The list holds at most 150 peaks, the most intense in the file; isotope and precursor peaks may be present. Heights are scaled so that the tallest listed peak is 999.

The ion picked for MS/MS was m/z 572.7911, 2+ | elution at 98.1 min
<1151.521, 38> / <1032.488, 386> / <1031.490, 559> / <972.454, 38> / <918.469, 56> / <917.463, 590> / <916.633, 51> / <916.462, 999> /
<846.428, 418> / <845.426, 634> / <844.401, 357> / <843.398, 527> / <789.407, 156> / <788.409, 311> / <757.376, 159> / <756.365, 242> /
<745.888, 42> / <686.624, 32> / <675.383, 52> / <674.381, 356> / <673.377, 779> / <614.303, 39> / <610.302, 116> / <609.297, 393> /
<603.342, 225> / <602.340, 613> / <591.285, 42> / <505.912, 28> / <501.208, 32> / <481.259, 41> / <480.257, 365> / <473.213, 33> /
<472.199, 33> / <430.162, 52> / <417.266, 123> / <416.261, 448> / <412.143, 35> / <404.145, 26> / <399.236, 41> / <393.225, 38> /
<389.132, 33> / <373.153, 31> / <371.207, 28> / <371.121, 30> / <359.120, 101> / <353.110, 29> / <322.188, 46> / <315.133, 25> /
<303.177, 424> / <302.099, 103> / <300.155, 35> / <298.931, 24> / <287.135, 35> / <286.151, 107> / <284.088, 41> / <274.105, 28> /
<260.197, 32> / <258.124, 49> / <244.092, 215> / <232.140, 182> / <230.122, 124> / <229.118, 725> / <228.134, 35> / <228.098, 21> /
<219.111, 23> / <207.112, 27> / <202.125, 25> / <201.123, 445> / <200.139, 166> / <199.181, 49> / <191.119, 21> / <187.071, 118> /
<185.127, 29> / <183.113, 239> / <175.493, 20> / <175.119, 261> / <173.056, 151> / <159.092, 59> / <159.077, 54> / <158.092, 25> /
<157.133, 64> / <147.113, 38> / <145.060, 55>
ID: LDAGDAWIAGR (99%)
Chemical formula: C50H77N15O16
Error: +0.3 ppm
Bonds covered: 10 of 10
Order taken from the database: none
Fragment matches: 157.133 [IA-CO internal] | 158.092 [y1-NH3] | 159.077 [DA-CO internal] | 159.092 [immonium W] | 175.119 [y1] | 185.127 [IA internal] | 187.071 [DA internal] | 201.123 [a2] | 202.125 [a2 iso1] | 229.118 [b2] | 230.122 [b2 iso1] | 232.140 [y2] | 244.092 [DAG internal] | 258.124 [AW internal] | 286.151 [y3-NH3] | 300.155 [b3] | 303.177 [y3] | 359.120 [DAGD internal] | 371.207 [AWI internal] | 373.153 [DAW internal] | 399.236 [y4-NH3] | 416.261 [y4] | 417.266 [y4 iso1] | 472.199 [b5] | 602.340 [y5] | 603.342 [y5 iso1] | 673.377 [y6] | 674.381 [y6 iso1] | 675.383 [y6 iso2] | 788.409 [y7] | 789.407 [y7 iso1] | 845.426 [y8] | 846.428 [y8 iso1] | 916.462 [y9] | 917.463 [y9 iso1] | 918.469 [y9 iso2] | 1031.490 [y10] | 1032.488 [y10 iso1]
Probably co-isolated: DGESFESAFR (2+, m/z 572.75): 173.056 [b2] | 302.099 [b3] | 322.188 [y2] | 389.132 [b4] | 393.225 [y3] | 480.257 [y4] | 609.297 [y5] | 756.365 [y6] | 843.398 [y7]

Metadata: Digested with trypsin. The data were collected using HCD fragmentation.